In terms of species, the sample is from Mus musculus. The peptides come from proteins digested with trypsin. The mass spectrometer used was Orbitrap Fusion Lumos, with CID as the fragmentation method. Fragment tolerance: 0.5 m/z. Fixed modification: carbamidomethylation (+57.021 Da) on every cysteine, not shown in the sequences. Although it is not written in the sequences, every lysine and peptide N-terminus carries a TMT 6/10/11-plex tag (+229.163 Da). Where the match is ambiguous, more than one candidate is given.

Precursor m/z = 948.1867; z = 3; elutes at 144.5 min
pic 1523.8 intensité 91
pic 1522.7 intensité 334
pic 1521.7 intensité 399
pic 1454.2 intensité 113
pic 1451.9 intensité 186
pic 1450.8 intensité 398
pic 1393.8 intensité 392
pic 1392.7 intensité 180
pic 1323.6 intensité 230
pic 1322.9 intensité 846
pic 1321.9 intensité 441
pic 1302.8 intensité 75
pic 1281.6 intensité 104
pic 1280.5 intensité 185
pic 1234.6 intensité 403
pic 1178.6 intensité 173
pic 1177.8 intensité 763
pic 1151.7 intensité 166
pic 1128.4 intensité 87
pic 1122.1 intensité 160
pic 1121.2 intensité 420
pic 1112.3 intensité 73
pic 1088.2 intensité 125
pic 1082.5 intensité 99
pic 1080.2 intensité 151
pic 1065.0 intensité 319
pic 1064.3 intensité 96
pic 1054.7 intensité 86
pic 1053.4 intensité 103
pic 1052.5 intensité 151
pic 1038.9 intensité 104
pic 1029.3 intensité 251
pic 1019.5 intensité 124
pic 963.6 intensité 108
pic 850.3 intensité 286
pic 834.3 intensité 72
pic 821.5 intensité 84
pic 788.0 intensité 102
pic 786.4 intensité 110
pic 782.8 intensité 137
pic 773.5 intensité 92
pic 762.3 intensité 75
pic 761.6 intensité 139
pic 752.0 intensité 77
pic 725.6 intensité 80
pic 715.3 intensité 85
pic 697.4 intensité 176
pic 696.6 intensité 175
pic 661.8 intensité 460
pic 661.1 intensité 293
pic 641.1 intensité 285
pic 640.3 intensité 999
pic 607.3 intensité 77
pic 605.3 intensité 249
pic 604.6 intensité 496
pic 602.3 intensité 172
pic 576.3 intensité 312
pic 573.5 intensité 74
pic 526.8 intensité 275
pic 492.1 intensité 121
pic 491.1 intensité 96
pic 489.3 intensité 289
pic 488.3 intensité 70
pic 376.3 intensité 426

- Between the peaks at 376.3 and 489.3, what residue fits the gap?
  The match is leucine or isoleucine (L/I): gap 113.0, residue mass 113.1.

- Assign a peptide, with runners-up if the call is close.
  TADGEFMAVGAIEPQFYALLLK, 0.99

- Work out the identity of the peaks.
  y1 = 376.3, y2 = 489.3, y3 = 602.3, y9 = 1321.9, y10 = 1450.8, y11^2 = 782.8, b6 = 850.3, b8 = 1052.5, b8^2 = 526.8, b9 = 1151.7, b9^2 = 576.3, b11^2 = 640.3, b12 = 1392.7, b13 = 1521.7, b13^2 = 761.6, b17^2 = 1029.3, b18^2 = 1065.0, b19^2 = 1121.2, b20^2 = 1177.8, b21^2 = 1234.6, y11-H2O^2 = 773.5, b19-H2O^2 = 1112.3, b8 isotope = 1053.4, y10 isotope = 1451.9, b13 isotope = 1522.7